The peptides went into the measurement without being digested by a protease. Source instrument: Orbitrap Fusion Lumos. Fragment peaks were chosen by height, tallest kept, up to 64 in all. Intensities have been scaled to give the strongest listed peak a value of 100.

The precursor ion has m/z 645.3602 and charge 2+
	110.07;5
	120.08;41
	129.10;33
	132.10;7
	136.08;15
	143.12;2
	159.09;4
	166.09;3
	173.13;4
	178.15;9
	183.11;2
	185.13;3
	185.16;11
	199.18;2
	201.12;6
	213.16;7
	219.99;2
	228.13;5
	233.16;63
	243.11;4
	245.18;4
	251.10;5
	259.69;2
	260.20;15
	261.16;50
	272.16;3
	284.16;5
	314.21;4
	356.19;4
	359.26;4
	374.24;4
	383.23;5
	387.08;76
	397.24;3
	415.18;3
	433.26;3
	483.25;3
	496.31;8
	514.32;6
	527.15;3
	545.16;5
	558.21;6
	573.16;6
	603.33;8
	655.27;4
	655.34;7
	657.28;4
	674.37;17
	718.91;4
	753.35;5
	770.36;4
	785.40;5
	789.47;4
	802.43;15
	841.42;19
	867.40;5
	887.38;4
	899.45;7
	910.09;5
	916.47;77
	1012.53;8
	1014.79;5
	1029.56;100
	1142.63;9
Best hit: FLLNQADEVKL
Probability correct: 0.99
Mods: none | Monoisotopic mass: 1288.7027 Da | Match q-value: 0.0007
Labelled peaks: immonium F at 120.08, y1 at 132.10, int LN at 228.13, a2 at 233.16, int NQ at 243.11, y2 at 260.20, b2 at 261.16, int LNQ at 356.19, y3 at 359.26, b3 at 374.24, int ADEV at 415.18, y5 at 603.33, y6 at 674.37, y7 at 802.43, y8-NH3 at 899.45, y8 at 916.47, y9 at 1029.56, y10 at 1142.63